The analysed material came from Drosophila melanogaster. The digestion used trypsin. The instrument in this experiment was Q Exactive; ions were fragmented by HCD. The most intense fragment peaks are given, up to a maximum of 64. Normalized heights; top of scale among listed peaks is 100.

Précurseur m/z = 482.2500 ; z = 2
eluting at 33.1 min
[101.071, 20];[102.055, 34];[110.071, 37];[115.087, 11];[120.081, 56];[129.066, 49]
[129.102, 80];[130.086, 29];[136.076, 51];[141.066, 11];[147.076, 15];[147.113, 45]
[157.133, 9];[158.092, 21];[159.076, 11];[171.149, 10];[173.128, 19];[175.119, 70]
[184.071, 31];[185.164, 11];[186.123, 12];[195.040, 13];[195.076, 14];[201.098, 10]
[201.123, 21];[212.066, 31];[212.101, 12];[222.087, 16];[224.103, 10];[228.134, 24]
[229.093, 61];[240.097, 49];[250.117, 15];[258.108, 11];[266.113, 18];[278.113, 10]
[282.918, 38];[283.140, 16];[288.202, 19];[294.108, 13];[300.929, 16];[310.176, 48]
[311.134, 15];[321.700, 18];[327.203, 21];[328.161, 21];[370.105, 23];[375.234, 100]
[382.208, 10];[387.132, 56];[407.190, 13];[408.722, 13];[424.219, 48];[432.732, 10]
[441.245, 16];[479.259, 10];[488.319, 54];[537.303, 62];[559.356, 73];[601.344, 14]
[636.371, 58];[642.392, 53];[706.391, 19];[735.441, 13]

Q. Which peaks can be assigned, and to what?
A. 101.071 imm(Q) | 102.055 a_1 | 158.092 y_1-NH3 | 175.119 y_1 | 240.097 b_2-H2O | 258.108 b_2 | 288.202 y_2 | 375.234 y_3 | 387.132 b_3-H2O | 408.722 y_7-H2O++ | 488.319 y_4 | 559.356 y_5 | 642.392 y_6-CH4SO | 706.391 y_6

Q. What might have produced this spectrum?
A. EQM(ox)ALSLR
Confidence: very strong, 99%